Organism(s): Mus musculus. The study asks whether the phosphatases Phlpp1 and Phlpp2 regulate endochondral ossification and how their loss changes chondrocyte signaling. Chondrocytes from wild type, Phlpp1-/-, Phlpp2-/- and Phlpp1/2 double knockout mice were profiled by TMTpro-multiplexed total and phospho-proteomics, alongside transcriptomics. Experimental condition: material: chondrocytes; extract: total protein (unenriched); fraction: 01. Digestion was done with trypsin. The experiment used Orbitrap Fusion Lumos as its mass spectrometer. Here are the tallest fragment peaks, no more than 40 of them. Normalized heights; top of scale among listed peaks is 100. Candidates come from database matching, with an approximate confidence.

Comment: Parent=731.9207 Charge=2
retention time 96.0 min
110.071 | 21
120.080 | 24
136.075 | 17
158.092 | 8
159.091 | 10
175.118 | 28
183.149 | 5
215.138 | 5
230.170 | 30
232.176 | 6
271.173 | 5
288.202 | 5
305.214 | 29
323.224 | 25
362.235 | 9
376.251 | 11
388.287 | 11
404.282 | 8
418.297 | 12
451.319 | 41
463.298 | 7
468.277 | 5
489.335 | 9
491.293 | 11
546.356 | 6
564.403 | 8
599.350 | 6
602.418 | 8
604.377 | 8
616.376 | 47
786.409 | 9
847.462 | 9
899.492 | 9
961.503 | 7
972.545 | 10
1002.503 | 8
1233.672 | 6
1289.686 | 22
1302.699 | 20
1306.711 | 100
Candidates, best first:
* [TMTpro]-WLQDNLTLR (0.99)
PTMs: a TMTpro tag on the N-terminus | Formula: C60[13C]7H108N16[15N]2O18 | Mass error: +0.3 ppm | Share of listed intensity explained: 31% | Cleavages seen: 6 of 8 | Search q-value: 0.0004 | From protein: DNA repair protein RAD50 (Rad50, P70388) | Protein positions: 1017-1025 | Organism: Mus musculus | Measured neutral mass: 1461.827 Da
Peak labels:
110.071 | 21 "?"
120.080 | 24 "?"
136.075 | 17 "?"
158.092 | 8 "y1-NH3"
159.091 | 10 "imm W"
175.118 | 28 "y1"
183.149 | 5 "?"
215.138 | 5 "?"
230.170 | 30 "?"
232.176 | 6 "?"
271.173 | 5 "y2-NH3"
288.202 | 5 "y2"
305.214 | 29 "intact tag"
323.224 | 25 "?"
362.235 | 9 "?"
376.251 | 11 "?"
388.287 | 11 "?"
404.282 | 8 "?"
418.297 | 12 "?"
451.319 | 41 "?"
463.298 | 7 "a1"
468.277 | 5 "?"
489.335 | 9 "?"
491.293 | 11 "b1"
546.356 | 6 "?"
564.403 | 8 "?"
599.350 | 6 "y5-NH3"
602.418 | 8 "?"
604.377 | 8 "b2"
616.376 | 47 "y5"
786.409 | 9 "?"
847.462 | 9 "b4"
899.492 | 9 "?"
961.503 | 7 "b5"
972.545 | 10 "y8"
1002.503 | 8 "?"
1233.672 | 6 "?"
1289.686 | 22 "?"
1302.699 | 20 "?"
1306.711 | 100 "?"